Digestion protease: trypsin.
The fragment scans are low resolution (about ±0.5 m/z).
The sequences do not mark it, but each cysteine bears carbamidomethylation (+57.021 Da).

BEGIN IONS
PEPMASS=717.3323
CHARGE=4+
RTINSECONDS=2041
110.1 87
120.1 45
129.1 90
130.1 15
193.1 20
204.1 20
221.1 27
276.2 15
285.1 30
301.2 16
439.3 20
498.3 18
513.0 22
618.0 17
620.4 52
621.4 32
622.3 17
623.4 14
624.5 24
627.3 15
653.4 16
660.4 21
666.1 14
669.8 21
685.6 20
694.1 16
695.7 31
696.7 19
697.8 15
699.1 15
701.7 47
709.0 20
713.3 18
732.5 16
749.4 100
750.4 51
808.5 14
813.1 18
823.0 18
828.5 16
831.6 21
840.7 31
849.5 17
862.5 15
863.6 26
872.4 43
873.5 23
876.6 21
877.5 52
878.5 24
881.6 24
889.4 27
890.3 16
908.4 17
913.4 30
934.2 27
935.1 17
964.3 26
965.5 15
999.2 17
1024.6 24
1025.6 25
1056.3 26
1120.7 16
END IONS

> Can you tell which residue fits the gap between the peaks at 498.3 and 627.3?
Difference 129.0, in line with glutamate (E) (residue mass 129.0).

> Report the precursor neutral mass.
Using (m/z − 1.00728) × 4, the mass is 2865.300 Da.

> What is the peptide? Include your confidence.
HM[Oxidation]VNEEDENQDRETVFKEYRPGK (99%)

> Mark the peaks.
y2	204.1
y3	301.2
y5	620.4
y6	749.4
y7	877.5
y8	1024.6
y8++	513.0
y15++	934.2
y17++	1056.3
y18++	1120.7
b2	285.1
b4	498.3
b5	627.3
b14++	872.4
y1-H2O	129.1
b14-H2O++	863.6
y4-H2O or y7++	439.3
y13++ or b13-H2O++	813.1
imm(H)	110.1
imm(F)	120.1
y6 isotope	750.4
y7 isotope	878.5